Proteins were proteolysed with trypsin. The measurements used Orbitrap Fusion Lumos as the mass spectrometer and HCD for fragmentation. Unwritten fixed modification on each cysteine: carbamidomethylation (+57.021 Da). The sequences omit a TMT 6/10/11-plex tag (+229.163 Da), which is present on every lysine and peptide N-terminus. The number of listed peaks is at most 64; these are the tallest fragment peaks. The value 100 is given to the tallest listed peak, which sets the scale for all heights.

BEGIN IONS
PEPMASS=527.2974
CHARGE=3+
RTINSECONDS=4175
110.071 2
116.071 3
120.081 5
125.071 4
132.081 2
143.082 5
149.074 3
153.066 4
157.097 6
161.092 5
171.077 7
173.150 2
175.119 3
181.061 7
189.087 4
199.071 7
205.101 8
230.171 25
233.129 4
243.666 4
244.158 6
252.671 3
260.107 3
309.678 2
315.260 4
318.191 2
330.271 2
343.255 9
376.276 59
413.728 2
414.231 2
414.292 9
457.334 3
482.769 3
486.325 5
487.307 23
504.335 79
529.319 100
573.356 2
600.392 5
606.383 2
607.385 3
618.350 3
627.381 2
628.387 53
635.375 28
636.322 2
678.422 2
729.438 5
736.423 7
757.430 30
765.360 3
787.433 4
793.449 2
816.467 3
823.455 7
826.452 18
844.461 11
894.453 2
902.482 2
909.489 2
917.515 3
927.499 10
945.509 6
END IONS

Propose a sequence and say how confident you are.
* LADVESTMQK (99%)

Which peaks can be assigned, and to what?
376.276	y1
504.335	y2
252.671	y2++
635.375	y3
318.191	y3++
736.423	y4
823.455	y5
343.255	b1
414.292	b2
529.319	b3
628.387	b4
757.430	b5
844.461	b6
945.509	b7
486.325	y2-H2O
487.307	y2-NH3
244.158	y2-NH3++
618.350	y3-NH3
309.678	y3-NH3++
826.452	b6-H2O
927.499	b7-H2O
315.260	a1
600.392	a4
729.438	a5
816.467	a6
917.515	a7
161.092	int(ST-CO)
171.077	int(ST-H2O)
189.087	int(ST)
260.107	int(MQ)
230.171	cleaved tag

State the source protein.
Ribosome-recycling factor (frr, Q31QY0), residues 3 to 12.

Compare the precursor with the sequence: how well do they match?
Theory gives m/z 527.2970; the error is then +0.7 ppm.

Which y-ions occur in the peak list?
y1, y2, y3, y4 and y5.